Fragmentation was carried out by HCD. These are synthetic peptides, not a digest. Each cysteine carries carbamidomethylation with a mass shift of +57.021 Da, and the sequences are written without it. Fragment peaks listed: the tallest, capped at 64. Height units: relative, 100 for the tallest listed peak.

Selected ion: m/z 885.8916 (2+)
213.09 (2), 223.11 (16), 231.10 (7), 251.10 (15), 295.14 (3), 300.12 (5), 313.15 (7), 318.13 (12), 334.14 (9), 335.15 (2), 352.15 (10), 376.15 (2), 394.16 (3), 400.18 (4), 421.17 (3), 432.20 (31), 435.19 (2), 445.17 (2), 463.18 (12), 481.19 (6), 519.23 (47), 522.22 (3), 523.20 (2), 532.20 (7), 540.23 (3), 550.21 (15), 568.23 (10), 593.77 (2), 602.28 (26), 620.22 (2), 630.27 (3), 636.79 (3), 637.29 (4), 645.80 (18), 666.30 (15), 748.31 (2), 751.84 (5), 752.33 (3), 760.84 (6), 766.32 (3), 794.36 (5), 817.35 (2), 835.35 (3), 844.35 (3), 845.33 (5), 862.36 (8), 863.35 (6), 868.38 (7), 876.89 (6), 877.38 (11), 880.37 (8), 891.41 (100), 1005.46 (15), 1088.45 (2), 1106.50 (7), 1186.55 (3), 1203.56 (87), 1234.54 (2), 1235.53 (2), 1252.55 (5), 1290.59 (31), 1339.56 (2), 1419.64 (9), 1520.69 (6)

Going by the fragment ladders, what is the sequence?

The precursor at m/z 885.8916 with charge 2+ has a neutral mass of 1769.769 Da.

Reading from the C-terminal end, the y series starts at water plus a proton (19.018):
y2 335.15: +316.13 = a gap (could be C(+57.02) + R, in either order)
y3 432.20: +97.05 = P
y4 519.23: +87.03 = S
y5 666.30: +147.07 = F
y6 794.36: +128.06 = Q
y7 891.41: +97.05 = P
y8 1005.46: +114.05 = N
y9 1106.50: +101.04 = T
y10 1203.56: +97.06 = P
y11 1290.59: +87.03 = S
y12 1419.64: +129.05 = E
y13 1520.69: +101.05 = T
Final y -> MH+: 250.09 = a gap (could be S + Y, in either order)

Stepping through the b ions from the N-terminus, beginning from a proton (1.007):
b2 251.10: +250.09 = a gap (could be S + Y, in either order)
b3 352.15: +101.05 = T
b4 481.19: +129.04 = E
b5 568.23: +87.04 = S
b7 766.32: +198.09 = a gap (could be P + T, in either order)
b8 880.37: +114.05 = N
b ion 1252.55: +372.18 = a gap, left open

Partial sequence: [250.09]TESPTNPQFSP[316.13].

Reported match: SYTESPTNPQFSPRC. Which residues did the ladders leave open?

Gap 250.09 -> SY (250.095)
Gap 316.13 -> RC(cam) (316.132)
Peptide mass: 1769.768 Da (calculated).

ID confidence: very high
Ions assigned:
- y7, 891.41
- y10, 1203.56
- y4, 519.23
- y3, 432.20
- y11, 1290.59
- y10++, 602.28
- y11++, 645.80
- a2, 223.11
- y5, 666.30
- b5-H2O, 550.21
- y8, 1005.46
- b2, 251.10
- b4-H2O, 463.18
- internal TES, 318.13
- precursor-NH3++, 877.38
- b3, 352.15
- b5, 568.23
- b3-H2O, 334.14
- y12, 1419.64
- b8, 880.37
- b8-H2O, 862.36
- y9, 1106.50
- internal PTN, 313.15
- internal TE, 231.10
- b8-NH3, 863.35
- precursor-H2O++, 876.89
- y13, 1520.69
- b4, 481.19
- y13++, 760.84
- y13-H2O++, 751.84
- internal TES-H2O, 300.12
- y6, 794.36
- b11, 1252.55
- y11-NH3++, 637.29
- internal SPTN, 400.18
- internal PTN-H2O, 295.14
- y11-H2O++, 636.79
- a5, 540.23
- y13-NH3++, 752.33
- internal YTE, 394.16
- b7, 766.32
- b7-H2O, 748.31
- b10-NH3, 1088.45
- y10-NH3++, 593.77
- b11-H2O isotope, 1235.53
- internal TE-H2O, 213.09
- b11-H2O, 1234.54
- internal YTE-H2O, 376.15
- y2, 335.15